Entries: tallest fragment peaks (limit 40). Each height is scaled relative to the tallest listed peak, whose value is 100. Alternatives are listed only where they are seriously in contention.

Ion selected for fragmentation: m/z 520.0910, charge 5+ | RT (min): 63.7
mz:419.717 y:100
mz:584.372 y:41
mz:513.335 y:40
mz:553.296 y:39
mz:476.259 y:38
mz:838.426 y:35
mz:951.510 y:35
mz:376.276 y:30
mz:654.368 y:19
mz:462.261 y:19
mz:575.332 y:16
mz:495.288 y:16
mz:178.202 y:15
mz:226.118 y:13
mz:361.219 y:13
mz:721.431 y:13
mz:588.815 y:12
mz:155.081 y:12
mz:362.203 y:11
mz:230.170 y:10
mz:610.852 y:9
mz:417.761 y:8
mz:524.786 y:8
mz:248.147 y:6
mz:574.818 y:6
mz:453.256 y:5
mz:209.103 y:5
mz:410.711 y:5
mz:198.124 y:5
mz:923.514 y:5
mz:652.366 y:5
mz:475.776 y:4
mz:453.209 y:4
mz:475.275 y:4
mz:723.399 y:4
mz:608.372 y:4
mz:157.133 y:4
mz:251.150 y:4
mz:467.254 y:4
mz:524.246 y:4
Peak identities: 376.28: y(1), 513.34: y(2), 584.37: y(3), 721.43: y(4), 361.22: y(4)++, 417.76: y(5)++, 475.28: y(6)++, 575.33: y(8)++, 610.85: y(9)++, 654.37: y(10)++, 495.29: b(3), 248.15: b(3)++, 608.37: b(4), 723.40: b(5), 362.20: b(5)++, 838.43: b(6), 419.72: b(6)++, 951.51: b(7), 476.26: b(7)++, 524.79: b(8)++, 553.30: b(9)++, 588.82: b(10)++, 410.71: b(6)-H2O++, 467.25: b(7)-H2O++, 923.51: a(7), 155.08: internal-PG, 209.10: internal-HA, 226.12: internal-PGA, 251.15: internal-HL, 453.21: internal-SDLH, 230.17: intact tag, 475.78: y(6)++ isotope
Call: (tmt)-AGHLDDLPGALSALSDLHAHK(tmt) (high)
PTMs: a TMT 6/10/11-plex tag on the N-terminus and a TMT 6/10/11-plex tag on K21; Monoisotopic mass: 2595.4175 Da; Error: +0.4 ppm; Share of listed intensity explained: 90%; Bonds covered: 17 of 20

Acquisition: In terms of species, the sample is from Mus musculus. Recorded for this sample: run type: fraction series; material: liver; genotype: Hlcs floxed; time: 24 h fasted; tmt mix: eGFP-injected control and iCre-injected Hlcs liver knockout; fraction: 9. The digest was prepared with trypsin. MS2 spectra: HCD, acquired on Orbitrap Fusion Lumos.